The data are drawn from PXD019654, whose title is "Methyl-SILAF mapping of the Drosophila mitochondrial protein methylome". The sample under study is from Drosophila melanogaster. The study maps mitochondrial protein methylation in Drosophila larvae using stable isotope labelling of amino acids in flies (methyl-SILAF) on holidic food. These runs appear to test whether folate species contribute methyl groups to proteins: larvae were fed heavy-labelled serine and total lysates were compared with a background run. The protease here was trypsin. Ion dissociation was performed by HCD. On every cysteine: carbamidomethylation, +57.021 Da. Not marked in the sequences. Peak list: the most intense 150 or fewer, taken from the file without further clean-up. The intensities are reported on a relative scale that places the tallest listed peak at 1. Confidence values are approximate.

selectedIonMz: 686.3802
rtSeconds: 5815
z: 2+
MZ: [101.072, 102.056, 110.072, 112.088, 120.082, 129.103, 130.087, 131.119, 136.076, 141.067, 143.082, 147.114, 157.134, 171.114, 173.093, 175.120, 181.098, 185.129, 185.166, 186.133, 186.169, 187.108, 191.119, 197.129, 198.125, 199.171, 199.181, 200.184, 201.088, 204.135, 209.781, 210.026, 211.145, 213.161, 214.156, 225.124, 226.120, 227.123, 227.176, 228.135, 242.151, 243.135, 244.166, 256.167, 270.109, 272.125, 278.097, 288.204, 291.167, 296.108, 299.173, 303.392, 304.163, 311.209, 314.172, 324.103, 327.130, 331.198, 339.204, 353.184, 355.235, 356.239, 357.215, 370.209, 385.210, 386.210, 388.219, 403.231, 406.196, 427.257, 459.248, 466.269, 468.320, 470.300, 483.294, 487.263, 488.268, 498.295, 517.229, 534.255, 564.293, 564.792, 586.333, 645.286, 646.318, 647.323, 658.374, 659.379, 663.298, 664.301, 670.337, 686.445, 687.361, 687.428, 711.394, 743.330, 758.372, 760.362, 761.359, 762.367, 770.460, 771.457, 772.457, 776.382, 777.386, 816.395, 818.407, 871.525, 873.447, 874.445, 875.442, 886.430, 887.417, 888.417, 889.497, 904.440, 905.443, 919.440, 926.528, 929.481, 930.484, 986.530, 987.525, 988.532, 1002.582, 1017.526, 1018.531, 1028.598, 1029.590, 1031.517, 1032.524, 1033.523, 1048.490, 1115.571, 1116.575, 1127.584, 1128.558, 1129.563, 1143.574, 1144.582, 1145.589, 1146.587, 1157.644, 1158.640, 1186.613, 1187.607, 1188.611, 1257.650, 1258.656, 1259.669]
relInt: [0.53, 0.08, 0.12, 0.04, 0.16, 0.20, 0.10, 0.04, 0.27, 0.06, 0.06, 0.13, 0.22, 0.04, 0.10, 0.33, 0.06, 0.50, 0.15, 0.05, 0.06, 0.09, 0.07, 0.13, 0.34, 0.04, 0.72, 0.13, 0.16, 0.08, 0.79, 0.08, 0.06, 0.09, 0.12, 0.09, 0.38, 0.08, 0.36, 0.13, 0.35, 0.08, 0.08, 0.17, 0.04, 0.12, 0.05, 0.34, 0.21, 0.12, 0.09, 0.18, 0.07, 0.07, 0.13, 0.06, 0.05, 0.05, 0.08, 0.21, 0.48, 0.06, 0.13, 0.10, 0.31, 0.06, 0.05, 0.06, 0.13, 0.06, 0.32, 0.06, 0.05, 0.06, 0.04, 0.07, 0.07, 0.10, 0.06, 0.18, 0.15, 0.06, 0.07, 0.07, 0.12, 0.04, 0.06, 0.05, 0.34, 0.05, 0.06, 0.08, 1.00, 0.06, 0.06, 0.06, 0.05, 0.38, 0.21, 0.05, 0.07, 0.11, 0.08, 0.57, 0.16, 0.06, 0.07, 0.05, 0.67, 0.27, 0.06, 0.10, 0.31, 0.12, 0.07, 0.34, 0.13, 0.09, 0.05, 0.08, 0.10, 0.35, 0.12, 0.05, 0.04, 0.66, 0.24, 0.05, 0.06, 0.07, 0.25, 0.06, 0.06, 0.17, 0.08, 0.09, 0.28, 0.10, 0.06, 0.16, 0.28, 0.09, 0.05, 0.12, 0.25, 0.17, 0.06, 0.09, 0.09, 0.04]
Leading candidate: LLQLQLEQDSGK
Probability: 0.99
Error: +3.9 ppm | Explained intensity: 34% | Cleavages seen: 10 of 11 | From protein: Glutamyl-tRNA(Gln) amidotransferase subunit B, mitochondrial (GatB, Q9VCD0) | Protein positions: 143-154 | Taxon: Drosophila melanogaster | Precursor neutral mass: 1370.746 Da
Fragment matches:
101.072,immonium Q
102.056,immonium E
129.103,y1-H2O
130.087,y1-NH3
147.114,y1
187.108,y2-NH3
199.181,a2
200.184,a2 M+1
204.135,y2
227.176,b2
291.167,y3
355.235,b3
356.239,b3 M+1
370.209,internal-QLQ
406.196,y4
468.320,b4
483.294,internal-LQLQ
517.229,y5-NH3
534.255,y5
564.293,y10-H2O^2
564.792,y10-H2O^2 M+1
645.286,y6-H2O
663.298,y6
664.301,y6 M+1
758.372,y7-H2O
776.382,y7
777.386,y7 M+1
886.430,y8-H2O
887.417,y8-NH3
888.417,y8-NH3 M+1
904.440,y8
905.443,y8 M+1
1017.526,y9
1018.531,y9 M+1
1127.584,y10-H2O
1128.558,y10-NH3
1129.563,y10-NH3 M+1
1145.589,y10
1146.587,y10 M+1